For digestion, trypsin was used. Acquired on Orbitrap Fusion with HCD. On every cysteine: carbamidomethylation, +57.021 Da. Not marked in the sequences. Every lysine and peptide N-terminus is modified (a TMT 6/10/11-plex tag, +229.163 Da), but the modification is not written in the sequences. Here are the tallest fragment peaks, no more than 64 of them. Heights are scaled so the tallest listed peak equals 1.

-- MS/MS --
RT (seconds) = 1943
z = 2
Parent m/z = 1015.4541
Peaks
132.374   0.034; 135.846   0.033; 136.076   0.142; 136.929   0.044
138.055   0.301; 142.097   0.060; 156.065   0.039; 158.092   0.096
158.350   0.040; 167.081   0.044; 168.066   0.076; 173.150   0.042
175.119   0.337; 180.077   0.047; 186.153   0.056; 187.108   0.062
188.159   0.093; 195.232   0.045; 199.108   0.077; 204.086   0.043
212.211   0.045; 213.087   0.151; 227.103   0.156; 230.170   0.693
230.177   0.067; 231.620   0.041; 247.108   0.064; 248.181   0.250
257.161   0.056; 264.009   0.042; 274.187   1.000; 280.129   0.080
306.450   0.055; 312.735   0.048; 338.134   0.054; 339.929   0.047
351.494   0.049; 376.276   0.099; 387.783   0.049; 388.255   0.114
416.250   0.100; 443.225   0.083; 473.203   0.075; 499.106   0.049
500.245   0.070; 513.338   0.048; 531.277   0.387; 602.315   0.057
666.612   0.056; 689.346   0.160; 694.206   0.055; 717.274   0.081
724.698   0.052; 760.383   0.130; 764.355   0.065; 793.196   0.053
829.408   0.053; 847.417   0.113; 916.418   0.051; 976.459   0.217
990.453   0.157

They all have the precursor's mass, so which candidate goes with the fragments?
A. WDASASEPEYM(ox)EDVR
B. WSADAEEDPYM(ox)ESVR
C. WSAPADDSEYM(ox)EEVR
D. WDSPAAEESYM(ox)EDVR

Result: A, WDASASEPEYM(ox)EDVR. Counting the matched b and y ions gives 9 for A, 5 for B, 3 for C and 4 for D.

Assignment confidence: 0.99
Fragment annotation: 136.076 = Y immonium | 158.092 = y1-17 | 175.119 = y1 | 199.108 = int EP-28 | 227.103 = int EP | 230.170 = cleaved tag | 257.161 = y2-17 | 274.187 = y2 | 388.255 = a1 | 416.250 = b1 | 500.245 = y4-18 | 531.277 = b2 | 602.315 = b3 | 689.346 = b4 | 760.383 = b5 | 764.355 = y6-64 | 829.408 = b6-18 | 847.417 = b6 | 976.459 = b7 | 990.453 = y8-64